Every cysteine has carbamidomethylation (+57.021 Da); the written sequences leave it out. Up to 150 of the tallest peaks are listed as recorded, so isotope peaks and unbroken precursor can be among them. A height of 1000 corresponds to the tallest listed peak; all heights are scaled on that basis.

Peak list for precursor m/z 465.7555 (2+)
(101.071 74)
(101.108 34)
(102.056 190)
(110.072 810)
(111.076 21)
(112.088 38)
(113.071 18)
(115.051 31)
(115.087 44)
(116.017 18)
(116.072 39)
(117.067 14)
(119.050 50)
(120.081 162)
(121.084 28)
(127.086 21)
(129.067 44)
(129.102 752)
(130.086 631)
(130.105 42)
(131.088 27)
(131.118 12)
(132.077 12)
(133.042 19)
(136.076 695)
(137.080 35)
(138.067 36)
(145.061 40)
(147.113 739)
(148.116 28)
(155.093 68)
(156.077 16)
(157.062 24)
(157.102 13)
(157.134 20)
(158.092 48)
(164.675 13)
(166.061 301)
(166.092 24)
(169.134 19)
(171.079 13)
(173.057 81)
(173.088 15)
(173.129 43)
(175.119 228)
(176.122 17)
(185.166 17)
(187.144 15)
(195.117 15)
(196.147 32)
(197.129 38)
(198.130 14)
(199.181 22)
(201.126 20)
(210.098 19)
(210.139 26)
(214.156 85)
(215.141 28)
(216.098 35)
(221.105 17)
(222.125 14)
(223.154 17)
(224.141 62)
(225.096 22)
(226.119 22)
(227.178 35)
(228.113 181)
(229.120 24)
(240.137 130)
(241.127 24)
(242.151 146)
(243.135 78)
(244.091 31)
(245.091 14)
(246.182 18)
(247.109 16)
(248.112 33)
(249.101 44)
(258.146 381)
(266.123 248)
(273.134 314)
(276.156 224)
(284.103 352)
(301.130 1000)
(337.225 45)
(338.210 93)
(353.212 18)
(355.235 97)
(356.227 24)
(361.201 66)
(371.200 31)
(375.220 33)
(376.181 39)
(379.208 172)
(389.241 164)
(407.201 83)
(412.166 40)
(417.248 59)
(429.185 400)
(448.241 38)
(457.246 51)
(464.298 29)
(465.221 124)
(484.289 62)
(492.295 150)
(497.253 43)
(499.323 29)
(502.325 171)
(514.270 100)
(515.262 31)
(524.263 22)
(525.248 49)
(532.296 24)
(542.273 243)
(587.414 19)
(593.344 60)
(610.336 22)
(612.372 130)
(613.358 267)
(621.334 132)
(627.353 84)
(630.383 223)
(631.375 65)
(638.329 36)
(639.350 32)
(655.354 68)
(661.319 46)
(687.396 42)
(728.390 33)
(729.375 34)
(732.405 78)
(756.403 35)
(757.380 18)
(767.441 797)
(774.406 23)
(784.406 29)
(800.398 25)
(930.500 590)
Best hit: YHQLLEK - 99%
Modifications: none
Elemental formula: C43H67N11O12
Share of listed intensity explained: 70%
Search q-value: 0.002
Organism: Rattus norvegicus
Measured neutral mass: 929.496 Da
Order not shown by the fragments: none
Labelled peaks:
147.113  y1
276.156  y2
389.241  y3
502.325  y4
630.383  y5
767.441  y6
301.130  b2
429.185  b3
542.273  b4
655.354  b5
784.406  b6
129.102  y1-H2O
130.086  y1-NH3
258.146  y2-H2O
612.372  y5-H2O
613.358  y5-NH3
375.220  y6-H2O++
412.166  b3-NH3
524.263  b4-H2O
525.248  b4-NH3
638.329  b5-NH3
273.134  a2
756.403  a6
457.246  precursor-NH3++
930.500  precursor
199.181  int LL-CO
214.156  int QL-CO
215.141  int LE-CO
227.178  int LL
242.151  int QL
243.135  int LE
266.123  int HQ
355.235  int QLL
379.208  int HQL
492.295  int HQLL
101.071  imm Q
101.108  imm K
102.056  imm E
110.072  imm H
136.076  imm Y
111.076  imm H iso1
130.105  y1-H2O iso1
131.088  y1-NH3 iso1
137.080  imm Y iso1
148.116  y1 iso1

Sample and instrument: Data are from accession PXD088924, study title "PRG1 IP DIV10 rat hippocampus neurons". The sample under study is from Rattus norvegicus. Sample details: material: primary hippocampal neurons, immunoprecipitate; time: 10 days in vitro. The proteins had been digested by trypsin. Instrument used: Q Exactive HF-X. Multiply charged fragments may be listed at their singly charged m/z, since the data were charge-deconvoluted.